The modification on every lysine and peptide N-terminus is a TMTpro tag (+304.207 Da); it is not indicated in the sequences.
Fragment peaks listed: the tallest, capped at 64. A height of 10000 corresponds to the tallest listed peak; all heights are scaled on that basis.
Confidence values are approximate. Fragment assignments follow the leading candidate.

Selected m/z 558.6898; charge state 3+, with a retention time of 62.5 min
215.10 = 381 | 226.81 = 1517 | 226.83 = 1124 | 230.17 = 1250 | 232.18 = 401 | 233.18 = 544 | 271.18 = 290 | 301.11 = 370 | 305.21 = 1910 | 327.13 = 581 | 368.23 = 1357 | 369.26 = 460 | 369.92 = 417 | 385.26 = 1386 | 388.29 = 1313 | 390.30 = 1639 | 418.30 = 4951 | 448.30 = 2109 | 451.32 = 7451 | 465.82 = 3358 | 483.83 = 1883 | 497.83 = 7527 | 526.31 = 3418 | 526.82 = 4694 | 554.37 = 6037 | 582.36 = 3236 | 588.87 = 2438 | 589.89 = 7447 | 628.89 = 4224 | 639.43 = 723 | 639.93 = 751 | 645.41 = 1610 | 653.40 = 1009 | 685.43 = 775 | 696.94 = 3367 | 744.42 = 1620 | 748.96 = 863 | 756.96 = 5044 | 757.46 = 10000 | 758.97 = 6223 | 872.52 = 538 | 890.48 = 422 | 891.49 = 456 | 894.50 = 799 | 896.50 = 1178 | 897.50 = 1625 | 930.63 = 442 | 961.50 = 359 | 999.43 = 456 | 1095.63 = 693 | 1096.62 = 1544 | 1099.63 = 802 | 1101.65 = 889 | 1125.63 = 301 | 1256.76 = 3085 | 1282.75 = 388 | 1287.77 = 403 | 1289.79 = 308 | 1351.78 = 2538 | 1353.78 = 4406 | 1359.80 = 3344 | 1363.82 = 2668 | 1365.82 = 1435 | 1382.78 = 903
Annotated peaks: y3 at 385.26; y5 at 930.63; y5(2+) at 465.82; y8 at 1256.76; y8(2+) at 628.89; b1 at 418.30; b4 at 744.42; b5(2+) at 588.87; b6(2+) at 645.41; y2-NH3 at 271.18; y3-NH3 at 368.23; a1 at 390.30; internal PND at 327.13; internal PNDKL at 872.52; intact tag at 305.21
Putative peptide: LPNDKLPLR
Certainty: good
Other contenders: nothing close
Modified residues: only the fixed ones | Molecular formula: C64[13C]14H134N16[15N]4O19 | Theoretical neutral mass: 1673.0485 Da | Share of listed intensity explained: 22% | Backbone bonds with an ion: 4 of 8 | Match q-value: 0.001 | Protein match: Pyruvate kinase (pykA, Q6MLB5) | Location: 479-487

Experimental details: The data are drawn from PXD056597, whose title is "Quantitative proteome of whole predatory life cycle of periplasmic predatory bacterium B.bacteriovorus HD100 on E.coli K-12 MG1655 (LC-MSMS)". Taxonomy: Bdellovibrio bacteriovorus HD100. Sample conditions: strain: HD100 and K-12 MG1655; material: cell pellet; genotype: wild type; medium: Ca/HEPES buffer. Digestion of the proteins employed trypsin. Data acquired on Orbitrap Fusion Lumos.